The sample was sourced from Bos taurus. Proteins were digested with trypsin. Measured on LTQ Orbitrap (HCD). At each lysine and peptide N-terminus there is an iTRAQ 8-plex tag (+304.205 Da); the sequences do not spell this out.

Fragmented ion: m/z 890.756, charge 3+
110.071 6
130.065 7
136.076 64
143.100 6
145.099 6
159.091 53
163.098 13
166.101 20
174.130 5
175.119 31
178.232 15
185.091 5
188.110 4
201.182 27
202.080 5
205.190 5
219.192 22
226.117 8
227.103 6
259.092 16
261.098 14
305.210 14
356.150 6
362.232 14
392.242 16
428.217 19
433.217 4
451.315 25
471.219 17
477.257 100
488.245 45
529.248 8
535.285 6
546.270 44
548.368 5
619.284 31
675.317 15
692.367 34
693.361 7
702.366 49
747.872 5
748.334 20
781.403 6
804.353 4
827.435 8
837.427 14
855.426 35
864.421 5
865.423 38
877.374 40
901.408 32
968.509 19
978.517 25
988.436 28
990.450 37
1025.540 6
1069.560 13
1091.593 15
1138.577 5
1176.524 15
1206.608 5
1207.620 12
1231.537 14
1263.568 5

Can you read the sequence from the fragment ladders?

The 3+ precursor at m/z 890.756 corresponds to a neutral mass of 2669.246 Da.

Reading from the C-terminal end, the y series starts at water plus a proton (19.018):
y1 175.119: +156.101 = R
y? 488.245: +313.126 = residues not identified by this step
y? 619.284: +131.039 = M
y? 748.334: +129.050 = E
y? 877.374: +129.040 = E
y? 990.450: +113.076 = L/I
y? 1176.524: +186.074 = W
y? 1263.568: +87.044 = S
Gap between the last y ion and the whole peptide (MH+): 1406.69 = residues not identified by this step

Reading the b ions from the N-terminus, with a proton (1.007) as the start:
b1 362.232: +361.225 = G with the terminal +304.21
b2 477.257: +115.025 = D
b4 702.366: +225.109 = possibly P + Q (order not shown)
b5 865.423: +163.057 = Y
b6 978.517: +113.094 = L/I
b7 1091.593: +113.076 = L/I
b8 1206.608: +115.015 = D

Joining the ladders at b 1206.608 and y 1263.568: 201.08 = possibly N + S (order not shown)

Result: GD[225.109]YLLD[201.08]SWLEEM[313.126]R, incomplete where a mass is shown. Leu and Ile weigh the same, so both are written L.

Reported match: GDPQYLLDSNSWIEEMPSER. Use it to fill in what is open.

Gap 225.109 -> PQ (225.111)
Gap 201.08 -> SN (201.075)
Gap 313.126 -> PSE (313.127)
Total: 2669.259 Da calculated, 2669.246 Da from the precursor.

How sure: firm
Annotation: 136.076 immonium Y | 159.091 immonium W | 175.119 y1 | 185.091 int(PS) | 202.080 int(SN) | 226.117 int(PQ) | 259.092 int(EE) | 305.210 cleaved tag | 362.232 b1 | 471.219 y4-NH3 | 477.257 b2 | 488.245 y4 | 619.284 y5 | 702.366 b4 | 748.334 y6 | 865.423 b5 | 877.374 y7 | 978.517 b6 | 990.450 y8 | 1091.593 b7 | 1176.524 y9 | 1206.608 b8 | 1263.568 y10